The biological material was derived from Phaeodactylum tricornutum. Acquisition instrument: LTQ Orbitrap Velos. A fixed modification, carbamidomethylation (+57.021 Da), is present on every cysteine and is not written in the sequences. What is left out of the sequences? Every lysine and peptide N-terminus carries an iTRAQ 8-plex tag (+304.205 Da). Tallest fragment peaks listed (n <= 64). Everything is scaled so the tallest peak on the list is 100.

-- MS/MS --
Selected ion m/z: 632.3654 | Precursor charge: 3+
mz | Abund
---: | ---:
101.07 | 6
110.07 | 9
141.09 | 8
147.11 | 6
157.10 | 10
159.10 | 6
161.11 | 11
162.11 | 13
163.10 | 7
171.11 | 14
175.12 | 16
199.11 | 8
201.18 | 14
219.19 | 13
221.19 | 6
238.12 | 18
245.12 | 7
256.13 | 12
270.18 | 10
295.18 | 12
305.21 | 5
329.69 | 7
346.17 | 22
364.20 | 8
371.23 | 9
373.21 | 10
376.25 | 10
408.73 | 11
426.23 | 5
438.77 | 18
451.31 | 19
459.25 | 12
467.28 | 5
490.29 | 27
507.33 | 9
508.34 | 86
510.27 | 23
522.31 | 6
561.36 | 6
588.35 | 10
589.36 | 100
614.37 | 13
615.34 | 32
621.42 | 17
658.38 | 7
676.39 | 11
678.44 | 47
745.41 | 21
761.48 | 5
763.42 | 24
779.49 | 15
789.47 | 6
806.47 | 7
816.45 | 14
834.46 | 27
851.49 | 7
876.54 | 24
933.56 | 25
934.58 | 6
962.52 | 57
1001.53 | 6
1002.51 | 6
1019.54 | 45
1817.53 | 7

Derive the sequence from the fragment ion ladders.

The precursor ion at m/z 632.3654 carries charge 3+, so its neutral mass is 1894.074 Da.

Stepping through the y ions from the C-terminus, beginning from water plus a proton (19.018):
y1 451.31: +432.29 = K(+304.21)
y2 508.34: +57.03 = G
y3 621.42: +113.08 = L/I
y4 678.44: +57.02 = G
y5 779.49: +101.05 = T
y6 876.54: +97.05 = P
y7 933.56: +57.02 = G
Difference between MH+ and the last y ion: 961.52 = a gap that this step does not resolve

b series, N-terminal residue first, counted from a proton (1.007):
b1 376.25: +375.24 = A with the terminal +304.21
b2 490.29: +114.04 = N
b3 589.36: +99.07 = V
b4 676.39: +87.03 = S
b5 763.42: +87.03 = S
b6 834.46: +71.04 = A
b7 962.52: +128.06 = Q
b8 1019.54: +57.02 = G

The matched sequence, ANVSSAQGPTGLGK, has a theoretical mass of 1894.073 Da. The masses do not tell L from I, so that choice is not read from the ladders.

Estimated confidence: 99%
Annotated peaks: 101.07 -> Q immonium; 171.11 -> int. GL; 199.11 -> int. PT; 238.12 -> int. GPT-H2O; 256.13 -> int. GPT; 305.21 -> whole tag; 376.25 -> b1; 426.23 -> int. PTGLG; 438.77 -> y6^2+; 451.31 -> y1; 467.28 -> y7^2+; 490.29 -> b2; 508.34 -> y2; 522.31 -> y8-H2O^2+; 561.36 -> a3; 589.36 -> b3; 621.42 -> y3; 658.38 -> b4-H2O; 676.39 -> b4; 678.44 -> y4; 745.41 -> b5-H2O; 761.48 -> y5-H2O; 763.42 -> b5; 779.49 -> y5; 806.47 -> a6; 816.45 -> b6-H2O; 834.46 -> b6; 876.54 -> y6; 933.56 -> y7; 934.58 -> y7 isotope; 962.52 -> b7; 1001.53 -> b8-H2O; 1002.51 -> b8-NH3; 1019.54 -> b8